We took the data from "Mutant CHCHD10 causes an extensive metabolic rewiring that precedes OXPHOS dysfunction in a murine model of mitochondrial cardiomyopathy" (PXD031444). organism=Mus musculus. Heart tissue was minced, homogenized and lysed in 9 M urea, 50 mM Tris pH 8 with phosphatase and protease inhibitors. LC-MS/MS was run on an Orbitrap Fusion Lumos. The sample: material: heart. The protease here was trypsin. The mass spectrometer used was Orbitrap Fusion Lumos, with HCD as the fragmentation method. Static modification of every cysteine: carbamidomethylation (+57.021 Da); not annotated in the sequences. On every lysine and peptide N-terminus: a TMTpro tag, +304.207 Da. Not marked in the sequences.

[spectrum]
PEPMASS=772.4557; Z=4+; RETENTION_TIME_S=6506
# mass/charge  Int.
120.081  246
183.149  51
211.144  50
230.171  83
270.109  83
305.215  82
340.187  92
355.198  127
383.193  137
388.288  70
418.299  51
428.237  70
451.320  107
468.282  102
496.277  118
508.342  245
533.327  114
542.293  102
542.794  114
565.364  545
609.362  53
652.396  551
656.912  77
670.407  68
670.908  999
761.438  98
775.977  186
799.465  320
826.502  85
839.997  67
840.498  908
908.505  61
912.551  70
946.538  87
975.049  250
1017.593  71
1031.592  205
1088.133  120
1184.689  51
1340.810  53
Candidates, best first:
1. LDVEFKPLEPN(+0.98)GILLFSGGK 95%
PTMs: deamidation on N11 | Elemental formula: C126[13C]21H235N25[15N]6O39 | Error: +1.7 ppm
What each peak is: {"b6++": 670.908, "b9++": 840.498, "y4": 652.396, "y3": 565.364, "y5": 799.465, "b12++": 975.049, "F immonium": 120.081, "y2": 508.342, "b13++": 1031.592, "b8++": 775.977, "PN(+0.98)GI internal": 383.193, "b14++": 1088.133, "PN(+0.98)GIL internal": 496.277, "b2": 533.327, "y1": 451.320, "b4": 761.438, "PLE internal": 340.187, "b11++": 946.538, "PN(+0.98)G internal": 270.109, "cleaved tag": 305.215, "y6": 912.551, "b5": 908.505, "PN(+0.98)GILL internal": 609.362, "b6": 1340.810, "b1": 418.299, "PL-CO internal": 183.149, "PL internal": 211.144}